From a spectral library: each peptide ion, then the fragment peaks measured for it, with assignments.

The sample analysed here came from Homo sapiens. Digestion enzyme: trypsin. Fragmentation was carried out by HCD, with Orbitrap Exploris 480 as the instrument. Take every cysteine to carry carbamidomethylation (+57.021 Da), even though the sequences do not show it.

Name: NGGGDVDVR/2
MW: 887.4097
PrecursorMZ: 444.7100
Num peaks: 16
115.740 15
129.102 35
172.072 32 b(2)
175.119 61 y(1)
181.066 16
227.678 35
237.984 18
274.187 100 y(2)
389.217 42 y(3)
427.242 30
427.687 30
488.279 31 y(4)
660.334 47 y(6)
717.346 46 y(7)
774.372 67 y(8)
784.360 50
Reliability: 0.99

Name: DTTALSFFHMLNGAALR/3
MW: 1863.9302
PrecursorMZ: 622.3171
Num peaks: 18
148.609 60
189.086 87 a(2)
191.961 47
461.898 47
517.289 53
601.332 73 y(6)
613.285 44
682.350 98 y(12)^2
714.421 87 y(7)
738.895 67 y(13)^2
774.409 77 y(14)^2
779.902 77
824.934 55 y(15)^2
825.438 100 y(15)^2+i
845.463 85 y(8)
884.517 64
982.528 64 y(9)
1205.405 52
Reliability: 0.99

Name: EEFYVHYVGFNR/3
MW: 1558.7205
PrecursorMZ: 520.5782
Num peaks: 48
110.071 20 immonium H
120.080 100 immonium F
125.494 4
136.052 4
136.075 27 immonium Y
166.060 4
167.082 5
175.118 6 y(1)
195.075 9
207.112 10
213.086 7
227.675 6
231.096 13 a(2)
235.144 6
237.134 11 internal VH
241.081 7 b(2)-18
259.092 5 b(2)
261.158 5
283.143 11 internal FY-28
294.181 8
296.716 4
301.128 7 internal HY
311.136 4 internal FY
311.181 4
314.151 6
332.159 14
359.197 9
400.198 16 internal YVH
417.248 8
445.240 10
446.723 50 y(7)^2
458.274 5
493.249 33 y(4)
496.256 11 y(8)^2
512.286 8
547.270 6
577.789 21 y(9)^2
579.312 8
592.321 26 y(5)
651.324 16 y(10)^2
661.294 4
692.392 7
717.381 17
755.381 47 y(6)
807.413 9
812.448 5
892.444 17 y(7)
894.453 15
Reliability: 0.99

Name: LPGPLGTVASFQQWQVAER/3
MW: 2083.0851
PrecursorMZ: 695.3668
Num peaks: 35
115.418 10
120.081 100 immonium F
125.757 9
146.805 10
159.092 40 immonium W
175.118 15 y(1)
209.137 9
227.675 26
276.135 17 internal FQ
304.163 12 y(2)
307.125 9
375.199 41 y(3)
394.707 12 y(6)^2
447.254 11
474.267 45 y(4)
492.555 11
513.761 11 y(8)-18^2
584.326 10 y(5)-18
602.325 61 y(5)
604.347 13
735.436 21 b(8)
788.406 89 y(6)
806.480 21 b(9)
875.497 62 b(10)-18
893.509 28 b(10)
894.912 9
899.443 19 y(7)-17
900.435 12
916.463 61 y(7)
1011.472 11
1027.497 16 y(8)-17
1040.568 21 b(11)
1044.514 28 y(8)
1168.637 19 b(12)
1296.707 13 b(13)
Reliability: 0.99